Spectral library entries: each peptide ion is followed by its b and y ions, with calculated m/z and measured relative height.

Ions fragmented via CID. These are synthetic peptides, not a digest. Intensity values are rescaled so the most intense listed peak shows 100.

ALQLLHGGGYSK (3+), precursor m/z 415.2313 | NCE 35
147.11 1 y1
185.13 90 b2
199.11 1 y3^2
227.62 1 y4^2
234.14 2 y2
256.13 1 y5^2
284.64 1 y6^2
313.19 24 b3
338.71 8 b6^2
353.17 22 y7^2
367.22 1 b7^2
397.21 1 y3
409.71 1 y8^2
424.24 1 b9^2
426.27 7 b4
454.23 1 y4
466.25 100 y9^2
505.77 1 b10^2
511.25 2 y5
539.36 4 b5
549.29 1 b11^2
568.27 18 y6
586.82 31 y11^2
676.41 1 b6
705.33 4 y7
733.44 1 b7
790.46 1 b8
818.42 3 y8
847.48 1 b9
931.50 1 y9
1010.54 1 b10

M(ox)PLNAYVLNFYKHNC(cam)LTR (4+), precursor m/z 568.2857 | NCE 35
175.12 2 y1
195.13 1 y3^2
245.10 2 b2
275.14 1 y4^2
276.17 3 y2
310.16 1 y7^3
332.17 2 y5^2
358.18 4 b3
364.52 1 y8^3
389.25 3 y3
400.70 3 y6^2
413.54 5 y9^3
451.56 9 y10^3
464.74 5 y7^2
472.22 4 b4
522.27 20 y12^3
543.26 16 b5
546.27 27 y8^2
549.28 6 y4
574.62 1 b14^3
576.63 7 y13^3
600.31 11 y14^3
619.81 36 y9^2
627.96 2 b15^3
663.32 4 y5
665.66 4 b16^3
676.02 11 y16^3
676.83 100 y10^2
699.34 3 b17^3
706.32 23 b6
708.37 23 y17^3
733.37 57 y11^2
735.88 2 b12^2
782.91 18 y12^2
800.38 6 y6
804.41 1 b13^2
805.39 29 b7
861.43 1 b14^2
864.44 6 y13^2
899.96 2 y14^2
918.48 3 b8
928.48 1 y7
941.44 1 b15^2
956.98 3 y15^2
1032.52 2 b9
1048.51 1 b17^2
1091.54 1 y8
1179.59 1 b10
1238.61 1 y9
1342.65 1 b11

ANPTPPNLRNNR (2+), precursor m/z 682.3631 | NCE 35
186.09 1 b2
283.14 4 b3
289.16 2 y2
384.19 7 b4
393.72 1 y6^2
403.20 9 y3
442.25 3 y7^2
490.77 64 y8^2
538.29 3 b10^2
541.30 4 y9^2
559.31 16 y4
578.29 3 b6
589.82 100 y10^2
595.31 3 b11^2
646.84 9 y11^2
692.34 2 b7
786.43 1 y6
805.42 1 b8
883.49 6 y7
961.52 6 b9
980.54 38 y8
1075.56 5 b10
1081.59 4 y9
1178.64 4 y10
1189.61 18 b11

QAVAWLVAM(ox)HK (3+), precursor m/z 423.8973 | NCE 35
147.11 3 y1
200.10 6 b2
216.11 1 y3^2
251.63 7 y4^2
284.17 3 y2
299.17 1 b3
301.16 48 y5^2
357.70 100 y6^2
370.21 1 b4
431.21 7 y3
450.74 36 y7^2
486.26 97 y8^2
502.24 56 y4
535.79 55 y9^2
556.29 2 b5
562.29 10 b10^2
571.31 7 y10^2
601.31 57 y5
669.37 4 b6
714.40 5 y6
768.44 1 b7
900.48 1 y7

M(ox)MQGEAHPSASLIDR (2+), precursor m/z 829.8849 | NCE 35
279.08 1 b2
290.15 2 y2
381.21 1 y7^2
401.15 1 b7^2
403.23 2 y3
407.14 1 b3
464.16 1 b4
493.20 1 b9^2
498.27 1 y9^2
516.31 2 y4
533.79 1 y10^2
572.23 1 b11^2
593.21 3 b5
598.31 1 y11^2
603.35 6 y5
626.82 4 y12^2
628.77 1 b12^2
664.24 3 b6
674.38 4 y6
685.32 1 b13^2
690.85 8 y13^2
742.83 1 b14^2
756.37 2 y14^2
761.42 6 y7
801.30 42 b7
858.47 100 y8
898.35 1 b8
985.39 1 b9
995.53 27 y9
1056.42 3 b10
1066.56 18 y10
1143.46 1 b11
1195.61 2 y11
1252.63 6 y12
1256.54 2 b12
1369.62 3 b13
1380.69 3 y13
1484.65 8 b14

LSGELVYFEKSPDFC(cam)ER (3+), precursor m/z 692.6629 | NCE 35
201.12 1 b2
258.14 1 b3
304.16 1 y2
306.13 1 y4^2
363.65 1 y5^2
387.19 5 b4
412.17 16 y6^2
455.69 4 y7^2
464.19 2 y3
500.27 4 b5
519.74 5 y8^2
583.81 1 b10^2
584.26 5 y9^2
599.34 8 b6
611.26 6 y4
627.32 7 b11^2
657.79 15 y10^2
726.29 3 y5
733.36 2 b13^2
739.32 49 y11^2
762.40 3 b7
788.86 35 y12^2
806.90 1 b14^2
823.34 14 y6
845.40 31 y13^2
886.91 1 b15^2
909.92 16 y14^2
910.37 16 y7
938.43 100 y15^2
951.43 1 b16^2
981.95 46 y16^2
1038.47 3 y8
1038.51 3 b9
1166.61 2 b10
1167.51 1 y9
1253.64 5 b11
1314.58 1 y10
1465.72 1 b13
1477.64 1 y11

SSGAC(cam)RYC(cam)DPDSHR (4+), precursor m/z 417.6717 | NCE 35
156.59 3 y2^2
172.08 1 y4^3
175.07 15 b2
175.12 15 y1
200.11 15 y3^2
204.43 1 y5^3
232.09 1 b3
296.12 1 y7^3
303.13 2 b4
306.15 100 y5^2
310.13 1 b6^2
312.18 2 y2
350.48 1 y8^3
363.66 1 y6^2
391.67 3 b7^2
399.21 8 y3
402.51 5 y9^3
443.68 1 y7^2
463.16 3 b5
471.68 1 b8^2
514.24 4 y4
525.21 4 y8^2
527.55 13 y13^3
529.19 35 b9^2
603.26 1 y9^2
611.29 4 y5
619.26 1 b6
635.23 8 b11^2
678.75 1 b12^2
683.27 2 y10^2
718.79 1 y11^2
726.32 1 y6
747.28 1 b13^2
747.30 1 y12^2
782.33 1 b7
886.35 1 y7
942.36 1 b8
1049.41 1 y8
1057.38 1 b9

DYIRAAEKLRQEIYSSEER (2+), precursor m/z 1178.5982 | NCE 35
392.18 1 b3
433.20 1 y3
520.24 1 y4
548.28 2 b4
570.76 1 y9^2
607.27 1 y5
619.32 1 b5
648.81 1 y10^2
672.87 1 b11^2
690.36 1 b6
705.35 1 y11^2
737.39 1 b12^2
769.40 1 y12^2
770.33 1 y6
819.40 8 b7
833.92 1 y13^2
869.44 1 y14^2
875.47 1 b14^2
883.42 7 y7
904.96 3 y15^2
918.98 1 b15^2
947.49 2 b8
983.01 1 y16^2
1012.46 2 y8
1027.02 9 b17^2
1039.55 2 y17^2
1060.58 2 b9
1091.54 100 b18^2
1121.08 89 y18^2
1140.52 15 y9
1216.68 2 b10
1296.62 1 y10
1344.74 2 b11
1409.70 1 y11
1473.78 2 b12
1537.80 6 y12
1586.86 1 b13
1666.84 1 y13
1737.88 1 y14
1749.93 1 b14
1808.91 1 y15
1836.96 1 b15
1923.99 1 b16
1965.01 1 y16